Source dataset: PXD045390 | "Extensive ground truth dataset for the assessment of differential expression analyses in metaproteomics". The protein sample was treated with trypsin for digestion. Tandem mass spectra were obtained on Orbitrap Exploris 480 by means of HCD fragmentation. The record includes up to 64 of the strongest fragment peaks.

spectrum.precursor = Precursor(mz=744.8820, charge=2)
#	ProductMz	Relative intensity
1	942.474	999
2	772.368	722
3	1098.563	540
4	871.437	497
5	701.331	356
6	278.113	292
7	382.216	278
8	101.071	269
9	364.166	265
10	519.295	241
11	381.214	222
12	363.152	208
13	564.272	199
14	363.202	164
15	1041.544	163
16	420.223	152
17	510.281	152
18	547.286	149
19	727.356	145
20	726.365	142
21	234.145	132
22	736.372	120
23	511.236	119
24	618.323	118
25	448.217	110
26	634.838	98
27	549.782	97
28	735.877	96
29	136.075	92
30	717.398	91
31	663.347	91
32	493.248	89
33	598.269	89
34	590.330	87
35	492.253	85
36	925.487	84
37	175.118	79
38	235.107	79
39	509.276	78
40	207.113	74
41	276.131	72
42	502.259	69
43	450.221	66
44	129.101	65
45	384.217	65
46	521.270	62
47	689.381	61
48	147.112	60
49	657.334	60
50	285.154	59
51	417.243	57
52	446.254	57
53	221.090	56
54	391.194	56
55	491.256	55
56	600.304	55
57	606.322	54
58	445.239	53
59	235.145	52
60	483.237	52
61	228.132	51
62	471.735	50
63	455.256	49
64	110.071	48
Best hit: YGGLGVAVAHNTSSR
Est. probability: 99%
Chemical formula: C63H101N21O21 | Mass error: +0.9 ppm | Share of listed intensity explained: 61% | Backbone bonds with an ion: 11 of 14 | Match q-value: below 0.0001 | Observed mass: 1487.749 Da | Order not fixed by the main ion series: N11-S14
Peak identities: 175.12 y1+, 564.27 y5+, 701.33 y6+, 772.37 y7+, 871.44 y8+, 942.47 y9+, 471.74 y9++, 1041.54 y10+, 521.27 y10++, 1098.56 y11+, 549.78 y11++, 606.32 y12++, 634.84 y13++, 663.35 y14++, 221.09 b2+, 278.11 b3+, 391.19 b4+, 448.22 b5+, 547.29 b6+, 618.32 b7+, 925.49 b10+, 363.20 a4+, 420.22 a5+, 590.33 a7+, 735.88 precursor-H2O++, 736.37 precursor-NH3++, 228.13 internal-GGL, 285.15 internal-GGLG, 110.07 imm. H, 136.08 imm. Y